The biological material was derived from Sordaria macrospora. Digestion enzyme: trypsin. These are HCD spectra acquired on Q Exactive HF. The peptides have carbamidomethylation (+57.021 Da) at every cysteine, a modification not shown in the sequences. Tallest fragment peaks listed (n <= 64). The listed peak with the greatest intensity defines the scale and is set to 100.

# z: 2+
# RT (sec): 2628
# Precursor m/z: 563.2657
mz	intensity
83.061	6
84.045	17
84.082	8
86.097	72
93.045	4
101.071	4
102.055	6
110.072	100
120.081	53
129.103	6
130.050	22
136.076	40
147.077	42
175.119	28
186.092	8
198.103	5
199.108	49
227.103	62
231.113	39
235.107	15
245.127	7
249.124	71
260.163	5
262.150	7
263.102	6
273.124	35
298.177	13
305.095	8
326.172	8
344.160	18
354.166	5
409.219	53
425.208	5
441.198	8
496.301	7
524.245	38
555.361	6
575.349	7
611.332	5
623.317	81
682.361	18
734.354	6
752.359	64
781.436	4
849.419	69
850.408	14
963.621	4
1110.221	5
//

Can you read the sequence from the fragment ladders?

In neutral form, the 2+ precursor at m/z 563.2657 has a mass of 1124.517 Da.

y series, reading in from the C-terminus, initial value water plus a proton (19.018):
y1 175.119: +156.101 = R
y2 262.150: +87.031 = S
y3 409.219: +147.069 = F
y4 524.245: +115.026 = D
y5 623.317: +99.072 = V
y6 752.359: +129.042 = E
y7 849.419: +97.060 = P
What is left from the last y ion to MH+: 276.11 = a gap consistent with E + F

These singly charged ions give only part of the sequence: <276.11>PEVDFSR.

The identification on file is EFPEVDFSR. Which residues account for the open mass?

276.11 = EF (calculated 276.111)
The peptide's calculated mass is 1124.514 Da.

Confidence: 99%
Peaks accounted for: 84.045 -> imm(E-18), 102.055 -> a1, 120.081 -> imm(F), 175.119 -> y1, 199.108 -> internal PE-28, 227.103 -> internal PE, 235.107 -> internal FS, 245.127 -> y2-17, 249.124 -> a2, 262.150 -> y2, 263.102 -> internal DF, 326.172 -> internal PEV, 409.219 -> y3, 425.208 -> y7^2+, 441.198 -> internal PEVD, 524.245 -> y4, 623.317 -> y5, 734.354 -> y6-18, 752.359 -> y6, 849.419 -> y7